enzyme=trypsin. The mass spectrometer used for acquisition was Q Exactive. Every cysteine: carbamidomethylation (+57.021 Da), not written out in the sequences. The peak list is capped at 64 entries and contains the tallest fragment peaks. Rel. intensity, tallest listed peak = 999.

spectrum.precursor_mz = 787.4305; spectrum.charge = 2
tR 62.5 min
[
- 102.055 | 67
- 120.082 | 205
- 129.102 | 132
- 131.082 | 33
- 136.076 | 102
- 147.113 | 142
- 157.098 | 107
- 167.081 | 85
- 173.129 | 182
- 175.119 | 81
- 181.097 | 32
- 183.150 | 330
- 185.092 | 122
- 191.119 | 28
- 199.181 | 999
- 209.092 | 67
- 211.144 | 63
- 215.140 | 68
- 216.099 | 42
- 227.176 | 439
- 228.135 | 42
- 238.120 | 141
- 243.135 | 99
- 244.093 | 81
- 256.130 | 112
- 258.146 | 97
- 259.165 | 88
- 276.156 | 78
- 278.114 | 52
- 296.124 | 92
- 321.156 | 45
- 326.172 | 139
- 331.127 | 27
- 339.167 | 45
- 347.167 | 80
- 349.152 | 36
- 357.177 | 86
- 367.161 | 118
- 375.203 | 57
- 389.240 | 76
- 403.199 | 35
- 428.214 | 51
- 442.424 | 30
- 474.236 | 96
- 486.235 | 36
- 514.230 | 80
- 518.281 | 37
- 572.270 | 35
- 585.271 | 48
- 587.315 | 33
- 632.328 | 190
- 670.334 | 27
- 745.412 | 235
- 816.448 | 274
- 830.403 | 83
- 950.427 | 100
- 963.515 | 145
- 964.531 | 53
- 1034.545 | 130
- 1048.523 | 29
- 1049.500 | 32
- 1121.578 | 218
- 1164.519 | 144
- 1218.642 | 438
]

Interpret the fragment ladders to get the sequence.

The precursor's neutral mass is 1572.846 Da, given m/z 787.4305 and charge 2+.

y ladder from the C-terminus, baseline water + proton = 19.018:
y1 147.113: +128.095 = K
y2 276.156: +129.043 = E
y3 389.240: +113.084 = L/I
y4 518.281: +129.041 = E
y5 632.328: +114.047 = N
y6 745.412: +113.084 = L/I
y7 816.448: +71.036 = A
y8 963.515: +147.067 = F
y9 1034.545: +71.030 = A
y10 1121.578: +87.033 = S
y11 1218.642: +97.064 = P
Gap between the last y ion and the whole peptide (MH+): 355.21 = an unread stretch

The steps fix (355.21 Da)PSAFALNELEK, where a mass stands for residues that they leave open. Leu and Ile weigh the same, so both are written L.

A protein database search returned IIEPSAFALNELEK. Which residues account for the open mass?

- IIE: calculated 355.211, observed 355.21
Total: 1572.840 Da calculated, 1572.846 Da from the precursor.

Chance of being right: 0.99
Annotation:
ion	m/z
imm. E	102.055
imm. F	120.082
y1-H2O	129.102
y1	147.113
internal-PS-CO	157.098
internal-PS-H2O	167.081
internal-PS	185.092
a2	199.181
internal-IE-CO	215.140
internal-NE-CO	216.099
b2	227.176
internal-LN	228.135
internal-PSA-H2O	238.120
internal-IE	243.135
internal-NE	244.093
internal-PSA	256.130
y2-H2O	258.146
y2	276.156
internal-LNE-H2O	339.167
internal-LNE	357.177
y3	389.240
internal-PSAF	403.199
internal-ALNE	428.214
internal-PSAFA	474.236
y4	518.281
y5	632.328
y6	745.412
y7	816.448
y8	963.515
y9	1034.545
y10	1121.578
y11	1218.642
Probably mixed in: SIPIDVSQYDFYK, charge 2, m/z 787.89; its peaks: y4 572.270, y7 950.427, y8 1049.500, y9 1164.519